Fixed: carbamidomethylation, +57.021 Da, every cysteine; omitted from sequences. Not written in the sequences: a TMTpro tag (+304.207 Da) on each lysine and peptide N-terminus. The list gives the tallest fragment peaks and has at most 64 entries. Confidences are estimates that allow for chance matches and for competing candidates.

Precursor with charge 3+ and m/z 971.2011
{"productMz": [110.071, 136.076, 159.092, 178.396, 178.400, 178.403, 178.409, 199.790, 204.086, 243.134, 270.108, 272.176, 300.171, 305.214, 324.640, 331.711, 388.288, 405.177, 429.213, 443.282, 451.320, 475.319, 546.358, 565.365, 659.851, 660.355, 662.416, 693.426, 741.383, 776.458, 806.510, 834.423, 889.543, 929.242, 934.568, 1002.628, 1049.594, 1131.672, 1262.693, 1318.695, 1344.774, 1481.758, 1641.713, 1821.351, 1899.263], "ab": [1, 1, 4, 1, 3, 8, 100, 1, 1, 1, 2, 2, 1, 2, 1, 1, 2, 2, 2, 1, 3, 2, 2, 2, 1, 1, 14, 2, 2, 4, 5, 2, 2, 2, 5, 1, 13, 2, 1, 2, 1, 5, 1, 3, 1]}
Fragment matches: 136.076 -> imm Y, 159.092 -> imm W, 270.108 -> internal PDG, 305.214 -> tag ion, 331.711 -> y_3^2, 429.213 -> internal WIE, 451.320 -> y_1, 475.319 -> b_2, 546.358 -> b_3, 565.365 -> y_2, 662.416 -> y_3, 693.426 -> b_4, 776.458 -> y_4, 806.510 -> b_5, 889.543 -> y_5, 934.568 -> b_6, 1002.628 -> y_6, 1049.594 -> b_7, 1131.672 -> y_7, 1318.695 -> b_10, 1481.758 -> b_11
Peptide call: GLAFIQDPDGYWIEILNPNK [very high]
Calculated mass: 2910.5777 Da; Precursor mass error: +1.3 ppm; Matched intensity: 35%; Bonds covered: 15 of 19; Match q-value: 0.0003; From protein: Lactoylglutathione lyase (GLO1, Q04760); Protein positions: 160-179; Species: Homo sapiens; Observed mass: 2910.581 Da; Stretches of unproven order: G1-L2, P8-G10, W12-I13

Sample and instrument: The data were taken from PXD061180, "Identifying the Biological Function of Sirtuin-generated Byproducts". Sample: Homo sapiens. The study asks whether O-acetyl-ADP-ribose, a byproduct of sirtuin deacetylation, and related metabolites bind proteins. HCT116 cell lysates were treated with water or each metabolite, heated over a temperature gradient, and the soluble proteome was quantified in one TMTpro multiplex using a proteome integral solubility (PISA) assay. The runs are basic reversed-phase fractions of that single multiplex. Experimental condition: strain: HCT116; material: cell lysate; extract: soluble fraction after 48-58 °C heat gradient; multiplexed treatments: water control, O-acetyl-ADP-ribose, ADP-ribose, nicotinamide, NAD, AMP (1 mM each). The protease here was trypsin. Measured on Orbitrap Fusion Lumos (HCD).